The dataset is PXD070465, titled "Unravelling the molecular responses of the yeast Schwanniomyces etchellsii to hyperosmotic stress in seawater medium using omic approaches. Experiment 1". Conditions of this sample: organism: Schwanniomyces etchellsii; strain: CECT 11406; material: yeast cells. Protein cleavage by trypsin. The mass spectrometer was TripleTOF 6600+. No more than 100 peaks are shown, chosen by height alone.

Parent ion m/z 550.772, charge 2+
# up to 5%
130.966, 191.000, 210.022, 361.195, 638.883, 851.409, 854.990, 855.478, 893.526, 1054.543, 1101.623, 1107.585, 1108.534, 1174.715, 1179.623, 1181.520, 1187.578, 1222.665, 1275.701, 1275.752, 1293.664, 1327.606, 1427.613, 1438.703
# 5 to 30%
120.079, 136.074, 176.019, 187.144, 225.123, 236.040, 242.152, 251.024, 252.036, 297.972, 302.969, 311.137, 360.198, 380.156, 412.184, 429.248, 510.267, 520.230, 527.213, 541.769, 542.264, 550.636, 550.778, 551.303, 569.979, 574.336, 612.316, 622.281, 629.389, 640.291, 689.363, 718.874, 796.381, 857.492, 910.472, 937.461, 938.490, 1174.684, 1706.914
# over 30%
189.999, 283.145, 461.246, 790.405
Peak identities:
Imm-F	120.079
Imm-Y	136.074
a2	283.145
b2	311.137
y4	360.198
b3	412.184
y5	461.246
b4	527.213
precursor-H2O²⁺	541.769
precursor-NH3²⁺	542.264
y6	574.336
b5-H2O	622.281
b5	640.291
y7	689.363
y8	790.405
b8-H2O	851.409
y9	937.461
Interpretation: YFTDITGAGR
ID confidence: 99%
Next best: nothing close
Modified residues: none
Chemical formula: C49H73N13O16
Share of listed intensity explained: 56%
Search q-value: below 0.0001
Neutral mass: 1099.529 Da